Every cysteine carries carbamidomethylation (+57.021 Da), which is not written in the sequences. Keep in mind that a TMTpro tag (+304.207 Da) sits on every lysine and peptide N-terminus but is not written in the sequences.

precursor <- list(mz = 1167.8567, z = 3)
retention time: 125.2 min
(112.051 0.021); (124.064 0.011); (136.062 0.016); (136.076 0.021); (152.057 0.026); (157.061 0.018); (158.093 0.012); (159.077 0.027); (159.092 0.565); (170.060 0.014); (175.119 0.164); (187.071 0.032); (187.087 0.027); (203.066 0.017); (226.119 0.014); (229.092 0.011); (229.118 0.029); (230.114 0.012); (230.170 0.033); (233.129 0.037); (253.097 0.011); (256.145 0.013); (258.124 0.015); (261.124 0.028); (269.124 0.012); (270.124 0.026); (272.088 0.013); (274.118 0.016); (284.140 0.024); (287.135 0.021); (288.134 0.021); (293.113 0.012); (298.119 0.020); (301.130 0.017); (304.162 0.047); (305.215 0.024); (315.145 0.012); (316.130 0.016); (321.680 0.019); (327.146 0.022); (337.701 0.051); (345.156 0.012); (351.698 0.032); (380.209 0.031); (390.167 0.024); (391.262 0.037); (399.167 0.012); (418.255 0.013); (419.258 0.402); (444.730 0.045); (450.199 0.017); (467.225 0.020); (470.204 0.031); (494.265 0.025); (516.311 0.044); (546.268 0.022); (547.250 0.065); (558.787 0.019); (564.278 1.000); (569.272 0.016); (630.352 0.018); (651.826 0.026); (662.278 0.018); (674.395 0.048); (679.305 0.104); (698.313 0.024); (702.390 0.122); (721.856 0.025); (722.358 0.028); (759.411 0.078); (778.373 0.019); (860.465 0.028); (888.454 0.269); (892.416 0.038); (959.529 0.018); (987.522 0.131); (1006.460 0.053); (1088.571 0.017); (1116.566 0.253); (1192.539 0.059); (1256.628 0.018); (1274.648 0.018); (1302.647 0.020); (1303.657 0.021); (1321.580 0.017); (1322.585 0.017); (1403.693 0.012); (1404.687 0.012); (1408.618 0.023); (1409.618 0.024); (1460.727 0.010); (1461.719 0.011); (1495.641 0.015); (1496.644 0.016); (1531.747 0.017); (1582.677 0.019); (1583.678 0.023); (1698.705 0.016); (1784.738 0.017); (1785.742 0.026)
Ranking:
#1 NPWGEVEWTGAWSDSSSEWNNVDPYER (prob. 99%)
Mods: only the fixed ones | Molecular formula: C150[13C]7H214N38[15N]2O52 | Mass error: -0.7 ppm | Share of listed intensity explained: 88% | Bonds covered: 24 of 26 | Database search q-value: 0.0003 | Protein: Calpain-1 catalytic subunit (CAPN1, P07384) | Neutral mass: 3500.548 Da | Order not shown by the fragments: G10-A11, S13-D14
What each peak is: 136.08 (immonium Y); 158.09 (y1-NH3); 159.08 (TG internal); 159.09 (immonium W); 175.12 (y1); 187.07 (GE internal); 203.07 (SD internal); 229.09 (NN internal); 229.12 (EV internal); 230.11 (TGA internal); 233.13 (PY-CO internal); 256.15 (PW-CO internal); 258.12 (AW internal); 261.12 (PY internal); 270.12 (WT-H2O internal); 274.12 (WS internal); 284.14 (PW internal); 287.14 (y2-NH3); 288.13 (WT internal); 293.11 (YE internal); 298.12 (EW-H2O internal); 301.13 (WN internal); 304.16 (y2); 305.22 (tag ion); 315.15 (GAW internal); 316.13 (EW internal); 327.15 (WTG-H2O internal); 345.16 (WTG internal); 390.17 (PYE internal); 391.26 (a1); 419.26 (b1); 450.20 (y3-NH3); 467.23 (y3); 470.20 (PWGE internal); 516.31 (b2); 546.27 (y4-H2O); 547.25 (y4-NH3); 564.28 (y4); 569.27 (PWGEV internal); 662.28 (y5-NH3); 674.40 (a3); 679.31 (y5); 698.31 (PWGEVE internal); 702.39 (b3); 759.41 (b4); 778.37 (y6); 860.47 (a5); 888.45 (b5); 892.42 (y7); 959.53 (a6); 987.52 (b6); 1006.46 (y8); 1088.57 (a7); 1116.57 (b7); 1192.54 (y9); 1274.65 (a8); 1302.65 (b8); 1303.66 (b8 13C); 1321.58 (y10); 1322.59 (y10 13C); 1403.69 (b9); 1404.69 (b9 13C); 1408.62 (y11); 1409.62 (y11 13C); 1495.64 (y12); 1496.64 (y12 13C); 1531.75 (b11); 1582.68 (y13); 1583.68 (y13 13C); 1784.74 (y15); 1785.74 (y15 13C)

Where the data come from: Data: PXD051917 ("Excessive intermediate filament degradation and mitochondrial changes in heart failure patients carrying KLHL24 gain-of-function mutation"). The sample comes from Homo sapiens. Digestion enzyme: trypsin. Fragmentation: HCD; instrument: Orbitrap Exploris 480.